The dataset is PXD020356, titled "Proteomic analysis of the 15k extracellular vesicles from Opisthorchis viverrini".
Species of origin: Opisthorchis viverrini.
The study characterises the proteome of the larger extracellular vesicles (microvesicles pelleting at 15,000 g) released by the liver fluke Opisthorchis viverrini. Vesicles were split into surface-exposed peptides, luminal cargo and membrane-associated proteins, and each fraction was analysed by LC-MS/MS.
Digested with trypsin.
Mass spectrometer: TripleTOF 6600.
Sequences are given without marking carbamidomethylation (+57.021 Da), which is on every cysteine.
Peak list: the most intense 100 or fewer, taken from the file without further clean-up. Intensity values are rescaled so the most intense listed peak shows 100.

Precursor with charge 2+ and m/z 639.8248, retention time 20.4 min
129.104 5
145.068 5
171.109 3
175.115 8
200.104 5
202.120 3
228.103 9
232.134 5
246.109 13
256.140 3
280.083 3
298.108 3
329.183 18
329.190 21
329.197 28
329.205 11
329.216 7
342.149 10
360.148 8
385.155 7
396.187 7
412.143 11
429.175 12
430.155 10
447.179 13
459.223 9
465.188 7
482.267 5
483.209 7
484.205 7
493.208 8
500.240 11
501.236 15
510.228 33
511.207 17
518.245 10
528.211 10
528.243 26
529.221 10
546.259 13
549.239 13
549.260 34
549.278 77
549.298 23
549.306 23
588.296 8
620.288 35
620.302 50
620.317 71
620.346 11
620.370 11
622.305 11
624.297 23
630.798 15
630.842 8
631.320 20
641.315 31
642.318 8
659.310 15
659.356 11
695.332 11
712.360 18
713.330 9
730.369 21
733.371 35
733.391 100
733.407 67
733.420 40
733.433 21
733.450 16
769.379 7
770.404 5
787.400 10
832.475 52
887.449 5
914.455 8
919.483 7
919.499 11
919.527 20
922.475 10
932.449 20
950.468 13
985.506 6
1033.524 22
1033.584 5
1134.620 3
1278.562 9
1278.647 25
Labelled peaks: 228.10 b(3)-18, 246.11 b(3), 329.19 y(3), 360.15 b(4), 429.18 b(5)-18, 430.16 b(5)-17, 447.18 b(5), 528.24 b(6)-18, 529.22 b(6)-17, 546.26 b(6), 549.28 y(5), 620.32 y(6), 631.32 precursor-17(2+), 712.36 b(8)-18, 730.37 b(8), 733.41 y(7), 769.38 b(9)-18, 787.40 b(9), 832.48 y(8), 919.50 y(9), 932.45 b(10)-18, 950.47 b(10), 1033.52 y(10), 1278.65 precursor
Ranking:
#1 SGTNSVLAGYPGR - 0.99
Mods: none; Theoretical neutral mass: 1277.6364 Da; Cleavages seen: 8 of 12; From protein: Peptidase M60 domain-containing protein (X801_06948, A0A1S8WRW9); Species: Opisthorchis viverrini